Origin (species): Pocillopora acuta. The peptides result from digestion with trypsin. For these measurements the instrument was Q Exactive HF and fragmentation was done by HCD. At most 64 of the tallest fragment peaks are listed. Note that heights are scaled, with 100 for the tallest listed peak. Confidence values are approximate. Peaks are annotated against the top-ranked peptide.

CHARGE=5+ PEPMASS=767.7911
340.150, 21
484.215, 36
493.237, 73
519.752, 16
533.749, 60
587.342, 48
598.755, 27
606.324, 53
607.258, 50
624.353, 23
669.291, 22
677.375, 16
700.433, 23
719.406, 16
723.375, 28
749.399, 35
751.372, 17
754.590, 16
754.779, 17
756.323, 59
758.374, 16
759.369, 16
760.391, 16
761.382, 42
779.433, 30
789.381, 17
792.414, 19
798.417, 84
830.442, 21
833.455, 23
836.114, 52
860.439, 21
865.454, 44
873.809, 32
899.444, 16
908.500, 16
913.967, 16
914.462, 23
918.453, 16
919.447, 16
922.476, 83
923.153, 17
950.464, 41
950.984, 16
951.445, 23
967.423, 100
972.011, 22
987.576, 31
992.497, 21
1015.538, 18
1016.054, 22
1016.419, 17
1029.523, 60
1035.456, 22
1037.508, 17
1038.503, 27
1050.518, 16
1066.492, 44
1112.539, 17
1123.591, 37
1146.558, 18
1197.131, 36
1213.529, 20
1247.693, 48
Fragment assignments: 967.423 (b(9)), 798.417 (y(22)+++), 533.749 (b(10)++), 756.323 (b(7)), 836.114 (y(23)+++), 607.258 (b(11)++), 587.342 (y(5)), 1247.693 (y(11)), 1066.492 (b(10)), 1123.591 (y(21)++), 484.215 (b(9)++), 1197.131 (y(22)++), 749.399 (y(21)+++), 873.809 (y(24)+++), 987.576 (y(9)), 1038.503 (a(10)), 598.755 (b(11)-NH3++), 700.433 (y(6)), 624.353 (y(11)++), 669.291 (b(6)), 1213.529 (b(11)), 1015.538 (y(19)++), 677.375 (y(19)+++)
Sequence: NGDRPESPNVM[Oxidation]IIFTDGGTHKSSKPYSTVLPTLEK with an M+3 precursor
Match confidence: good
Explained intensity: 47%
Bonds covered: 13 of 34
From protein: VWFA domain-containing protein (PMEA_00009234, A0AAU9WQ06)
Position in protein: 122-156
Precursor neutral mass: 3833.919 Da (M+3 peak)
Residues the ladder does not order: N1-E6, P8-N9, T15-D16, G17-K24, P25-Y26, S27-V29, P31-K35